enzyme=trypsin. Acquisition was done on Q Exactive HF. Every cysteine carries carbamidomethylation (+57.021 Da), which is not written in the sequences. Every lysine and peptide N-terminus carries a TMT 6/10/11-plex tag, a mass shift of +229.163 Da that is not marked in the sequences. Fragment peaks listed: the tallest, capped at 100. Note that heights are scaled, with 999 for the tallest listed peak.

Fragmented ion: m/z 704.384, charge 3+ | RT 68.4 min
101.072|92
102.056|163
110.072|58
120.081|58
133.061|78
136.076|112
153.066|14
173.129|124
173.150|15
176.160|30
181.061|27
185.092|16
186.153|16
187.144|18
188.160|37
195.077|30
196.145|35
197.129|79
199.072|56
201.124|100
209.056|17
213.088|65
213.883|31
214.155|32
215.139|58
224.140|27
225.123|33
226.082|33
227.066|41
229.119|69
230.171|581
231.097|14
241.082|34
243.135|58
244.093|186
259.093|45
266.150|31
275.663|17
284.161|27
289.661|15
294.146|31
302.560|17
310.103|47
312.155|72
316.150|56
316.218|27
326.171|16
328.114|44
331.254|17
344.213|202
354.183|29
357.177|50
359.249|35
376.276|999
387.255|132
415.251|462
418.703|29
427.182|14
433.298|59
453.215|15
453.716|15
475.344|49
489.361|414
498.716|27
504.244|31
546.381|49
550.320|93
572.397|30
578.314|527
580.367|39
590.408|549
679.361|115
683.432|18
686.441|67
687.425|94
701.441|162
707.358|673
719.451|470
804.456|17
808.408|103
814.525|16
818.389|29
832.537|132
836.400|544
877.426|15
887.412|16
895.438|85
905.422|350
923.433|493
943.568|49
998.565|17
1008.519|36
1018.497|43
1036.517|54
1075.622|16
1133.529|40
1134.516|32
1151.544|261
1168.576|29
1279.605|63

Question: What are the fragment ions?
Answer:
- immonium Q, 101.072
- immonium E, 102.056
- immonium Y, 136.076
- int(SL-CO), 173.129
- int(TL-CO), 187.144
- int(TL-H2O), 197.129
- int(SL), 201.124
- int(ET-H2O), 213.088
- int(TL), 215.139
- int(LE-H2O), 225.123
- int(LD), 229.119
- tag ion, 230.171
- int(ET), 231.097
- int(EE-H2O), 241.082
- int(LE), 243.135
- int(DQ), 244.093
- int(EE), 259.093
- int(SLD), 316.150
- a1, 316.218
- b1, 344.213
- int(LDQ), 357.177
- y1-NH3, 359.249
- y1, 376.276
- a2, 387.255
- b2, 415.251
- y2, 489.361
- a3, 550.320
- y3-H2O, 572.397
- b3, 578.314
- y3, 590.408
- a4, 679.361
- y4-H2O, 701.441
- b4, 707.358
- y4, 719.451
- a5, 808.408
- y5-H2O, 814.525
- b5-H2O, 818.389
- y5, 832.537
- b5, 836.400
- a6, 895.438
- b6-H2O, 905.422
- b6, 923.433
- y6-NH3, 943.568
- a7, 1008.519
- b7-H2O, 1018.497
- b7, 1036.517
- y7, 1075.622
- b8-H2O, 1133.529
- b8-NH3, 1134.516
- b8, 1151.544
- b9, 1279.605

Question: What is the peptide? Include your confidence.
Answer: NAYEESLDQLETLK (0.99)

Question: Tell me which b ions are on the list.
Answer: b1, b2, b3, b4, b5, b6, b7, b8 and b9.

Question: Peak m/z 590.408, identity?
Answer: Identity of m/z 590.408: y3 - the last 3 residues (TLK), charge 1+.

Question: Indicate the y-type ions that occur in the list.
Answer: y1, y2, y3, y4, y5 and y7.